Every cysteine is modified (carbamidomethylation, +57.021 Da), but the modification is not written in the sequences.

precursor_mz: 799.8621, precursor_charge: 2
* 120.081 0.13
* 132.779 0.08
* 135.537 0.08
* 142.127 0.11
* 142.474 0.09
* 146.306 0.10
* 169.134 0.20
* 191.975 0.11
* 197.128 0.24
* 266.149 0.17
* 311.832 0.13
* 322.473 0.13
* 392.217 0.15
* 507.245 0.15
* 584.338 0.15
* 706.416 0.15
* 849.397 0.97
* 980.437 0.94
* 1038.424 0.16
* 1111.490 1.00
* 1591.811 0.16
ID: FGSPVMMGGDIDASSK
Estimated probability: 90%
Runners-up: none
Modifications: none
Formula: C67H107N17O24S2
Mass error: -1.2 ppm
Backbone bonds with an ion: 5 of 15
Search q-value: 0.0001
Protein's organism: Trichoplusia ni
Neutral mass: 1597.710 Da
Order taken from the database: F1-V5, G8-I11, A13-K16
Peak identities: 120.08 [Imm-F]; 169.13 [internal PV-CO]; 197.13 [internal PV]; 392.22 [y4]; 507.25 [y5]; 849.40 [y9]; 980.44 [y10]; 1111.49 [y11]

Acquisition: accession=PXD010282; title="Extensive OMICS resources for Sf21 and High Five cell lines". Species listed for the study: Spodoptera frugiperda and Trichoplusia ni. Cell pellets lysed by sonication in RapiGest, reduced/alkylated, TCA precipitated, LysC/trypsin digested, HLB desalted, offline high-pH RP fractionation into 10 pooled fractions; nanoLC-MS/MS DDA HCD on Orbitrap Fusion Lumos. Sample details: strain: High Five; material: cells; extract: tryptic peptides, high pH reversed-phase prefractionated; method: MaxQuant Andromeda peak list, HCD FTMS. The sample was digested using trypsin. Fragment m/z values are singly charged equivalents where a charge could be assigned, and as recorded otherwise.